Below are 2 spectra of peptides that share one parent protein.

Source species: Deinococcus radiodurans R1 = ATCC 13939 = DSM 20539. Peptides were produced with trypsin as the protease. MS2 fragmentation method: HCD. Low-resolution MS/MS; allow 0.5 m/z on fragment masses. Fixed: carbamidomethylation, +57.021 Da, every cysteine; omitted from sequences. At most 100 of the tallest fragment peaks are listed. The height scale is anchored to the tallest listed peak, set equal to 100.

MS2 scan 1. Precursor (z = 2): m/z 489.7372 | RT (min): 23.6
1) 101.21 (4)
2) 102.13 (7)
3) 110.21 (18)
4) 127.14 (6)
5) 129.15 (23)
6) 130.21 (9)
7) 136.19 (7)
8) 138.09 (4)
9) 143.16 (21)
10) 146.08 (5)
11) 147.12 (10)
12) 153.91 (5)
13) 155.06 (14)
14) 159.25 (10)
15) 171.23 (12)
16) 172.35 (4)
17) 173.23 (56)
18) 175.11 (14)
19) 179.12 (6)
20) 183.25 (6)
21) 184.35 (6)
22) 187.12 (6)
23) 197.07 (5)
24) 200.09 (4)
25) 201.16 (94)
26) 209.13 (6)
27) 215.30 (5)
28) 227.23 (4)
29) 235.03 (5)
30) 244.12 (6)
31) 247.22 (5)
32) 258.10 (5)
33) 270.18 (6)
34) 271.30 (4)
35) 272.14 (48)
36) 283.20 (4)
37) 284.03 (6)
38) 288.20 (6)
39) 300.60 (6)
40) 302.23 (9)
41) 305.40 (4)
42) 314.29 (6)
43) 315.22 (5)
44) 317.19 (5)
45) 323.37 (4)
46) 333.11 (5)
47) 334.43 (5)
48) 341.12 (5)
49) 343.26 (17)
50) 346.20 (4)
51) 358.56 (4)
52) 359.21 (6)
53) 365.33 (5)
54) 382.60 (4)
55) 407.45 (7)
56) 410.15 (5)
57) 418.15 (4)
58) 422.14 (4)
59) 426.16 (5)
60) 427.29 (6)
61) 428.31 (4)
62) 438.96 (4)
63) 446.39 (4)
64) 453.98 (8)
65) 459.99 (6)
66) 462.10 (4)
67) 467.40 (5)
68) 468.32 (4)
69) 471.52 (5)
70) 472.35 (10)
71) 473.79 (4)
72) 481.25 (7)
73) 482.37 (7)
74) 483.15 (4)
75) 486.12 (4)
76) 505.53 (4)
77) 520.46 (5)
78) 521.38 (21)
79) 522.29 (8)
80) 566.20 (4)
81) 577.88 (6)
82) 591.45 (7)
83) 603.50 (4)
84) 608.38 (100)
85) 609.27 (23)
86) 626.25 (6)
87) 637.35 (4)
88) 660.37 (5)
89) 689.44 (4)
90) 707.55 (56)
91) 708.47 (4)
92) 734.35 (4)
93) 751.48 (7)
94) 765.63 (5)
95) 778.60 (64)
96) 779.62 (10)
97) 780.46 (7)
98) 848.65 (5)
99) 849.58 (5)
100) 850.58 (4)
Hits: {"AEAVSGMSAR": "very high"}
Fragment annotation: {"y1": 175.11, "y5": 521.38, "y6": 608.38, "y7": 707.55, "y8": 778.60, "b2": 201.16, "b3": 272.14, "y7-H2O": 689.44, "b2-H2O": 183.25, "a2": 173.23, "a3": 244.12, "a4": 343.26, "y5 isotope": 522.29, "y6 isotope": 609.27, "y7 isotope": 708.47, "y8 isotope": 779.62}

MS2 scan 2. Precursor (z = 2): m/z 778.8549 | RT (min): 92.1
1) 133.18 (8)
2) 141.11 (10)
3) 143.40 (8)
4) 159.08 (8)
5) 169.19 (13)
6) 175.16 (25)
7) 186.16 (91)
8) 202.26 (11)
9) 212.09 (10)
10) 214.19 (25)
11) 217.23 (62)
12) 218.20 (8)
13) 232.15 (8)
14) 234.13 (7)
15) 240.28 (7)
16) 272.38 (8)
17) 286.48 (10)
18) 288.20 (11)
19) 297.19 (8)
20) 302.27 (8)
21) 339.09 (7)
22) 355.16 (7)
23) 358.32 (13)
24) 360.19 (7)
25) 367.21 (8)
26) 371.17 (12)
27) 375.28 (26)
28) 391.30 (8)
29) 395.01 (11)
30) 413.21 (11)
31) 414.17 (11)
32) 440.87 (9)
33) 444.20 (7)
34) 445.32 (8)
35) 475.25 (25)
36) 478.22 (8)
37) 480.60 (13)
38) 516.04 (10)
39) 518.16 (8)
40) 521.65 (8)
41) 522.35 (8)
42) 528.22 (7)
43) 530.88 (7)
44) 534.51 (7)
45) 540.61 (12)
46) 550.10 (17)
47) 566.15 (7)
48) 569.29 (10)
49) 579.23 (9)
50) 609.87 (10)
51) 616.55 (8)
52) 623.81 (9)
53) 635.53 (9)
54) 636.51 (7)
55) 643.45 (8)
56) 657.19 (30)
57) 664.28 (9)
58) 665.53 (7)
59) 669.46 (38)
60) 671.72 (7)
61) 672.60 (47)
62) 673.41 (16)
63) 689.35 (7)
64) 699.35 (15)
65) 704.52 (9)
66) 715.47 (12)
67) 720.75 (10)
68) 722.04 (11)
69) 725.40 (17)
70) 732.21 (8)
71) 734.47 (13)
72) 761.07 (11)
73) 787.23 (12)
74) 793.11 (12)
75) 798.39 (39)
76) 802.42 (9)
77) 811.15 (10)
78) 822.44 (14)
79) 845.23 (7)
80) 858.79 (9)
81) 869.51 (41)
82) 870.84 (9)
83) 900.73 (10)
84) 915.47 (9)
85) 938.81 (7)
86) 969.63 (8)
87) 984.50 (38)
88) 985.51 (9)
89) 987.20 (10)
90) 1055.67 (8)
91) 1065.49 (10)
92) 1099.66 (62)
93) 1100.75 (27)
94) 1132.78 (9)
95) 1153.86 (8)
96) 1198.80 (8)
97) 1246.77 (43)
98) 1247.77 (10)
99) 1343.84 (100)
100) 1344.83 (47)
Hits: {"NVPFDDAEFFAER": "very high"}
Fragment annotation: {"y1": 175.16, "y3": 375.28, "y4": 522.35, "y5": 669.46, "y6": 798.39, "y7": 869.51, "y8": 984.50, "y9": 1099.66, "y10": 1246.77, "y10++": 623.81, "y11": 1343.84, "y11++": 672.60, "y12++": 722.04, "b2": 214.19, "a2": 186.16, "y8 isotope": 985.51, "y9 isotope": 1100.75, "y10 isotope": 1247.77, "y11 isotope": 1344.83}

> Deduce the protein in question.
Proline--tRNA ligase (proS, Q9RUW4).

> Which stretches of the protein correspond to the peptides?
AEAVSGMSAR (391-400), NVPFDDAEFFAER (463-475).

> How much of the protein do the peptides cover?
23 of its 499 residues (5%).